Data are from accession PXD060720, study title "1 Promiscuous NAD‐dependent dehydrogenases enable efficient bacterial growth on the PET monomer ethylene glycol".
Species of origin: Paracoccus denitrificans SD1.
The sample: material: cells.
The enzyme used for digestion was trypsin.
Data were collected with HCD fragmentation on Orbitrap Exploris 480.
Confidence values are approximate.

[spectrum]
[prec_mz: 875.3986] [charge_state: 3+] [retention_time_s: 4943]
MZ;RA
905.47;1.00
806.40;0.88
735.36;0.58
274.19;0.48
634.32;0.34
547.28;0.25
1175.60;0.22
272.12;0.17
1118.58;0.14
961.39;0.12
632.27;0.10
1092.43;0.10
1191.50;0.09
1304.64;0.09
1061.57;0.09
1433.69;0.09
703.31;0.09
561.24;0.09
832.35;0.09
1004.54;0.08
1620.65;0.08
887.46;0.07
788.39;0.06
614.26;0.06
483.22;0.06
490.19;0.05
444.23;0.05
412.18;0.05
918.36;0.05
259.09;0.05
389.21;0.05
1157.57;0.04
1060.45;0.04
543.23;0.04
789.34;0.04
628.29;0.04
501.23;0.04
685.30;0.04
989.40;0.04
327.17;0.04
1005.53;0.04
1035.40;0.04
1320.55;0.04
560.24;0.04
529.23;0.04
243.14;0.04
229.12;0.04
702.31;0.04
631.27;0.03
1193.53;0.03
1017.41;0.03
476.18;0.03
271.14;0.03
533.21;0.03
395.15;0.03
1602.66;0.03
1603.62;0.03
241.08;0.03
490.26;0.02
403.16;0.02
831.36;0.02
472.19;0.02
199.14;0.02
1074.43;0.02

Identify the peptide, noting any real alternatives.
GVDMSAAAEEMVEEGGGVVATSGTDVR, probability 0.99

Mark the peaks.
199.14 = int(VV), 229.12 = int(VE), 241.08 = int(EE-H2O), 259.09 = int(EE), 271.14 = int(GGGV), 272.12 = b3+, 274.19 = y2+, 389.21 = y3+, 403.16 = b4+, 444.23 = y9-H2O++, 490.19 = b5+, 490.26 = y4+, 543.23 = b6-H2O+, 547.28 = y5+, 561.24 = b6+, 614.26 = b7-H2O+, 632.27 = b7+, 634.32 = y6+, 685.30 = b8-H2O+, 703.31 = b8+, 735.36 = y7+, 788.39 = y8-H2O+, 806.40 = y8+, 832.35 = b9+, 887.46 = y9-H2O+, 905.47 = y9+, 961.39 = b10+, 1004.54 = y10+, 1061.57 = y11+, 1074.43 = b11-H2O+, 1092.43 = b11+, 1118.58 = y12+, 1157.57 = y13-H2O+, 1175.60 = y13+, 1191.50 = b12+, 1304.64 = y14+, 1320.55 = b13+, 1433.69 = y15+, 1602.66 = b17-H2O+, 1620.65 = b17+

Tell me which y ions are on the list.
y2, y3, y4, y5, y6, y7, y8, y9, y10, y11, y12, y13, y14 and y15.

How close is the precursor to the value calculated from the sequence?
With a calculated m/z of 875.3987, the error comes to -0.1 ppm.

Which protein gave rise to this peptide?
Aconitate hydratase (Pden_4301, A1BA21), residues 409 to 435.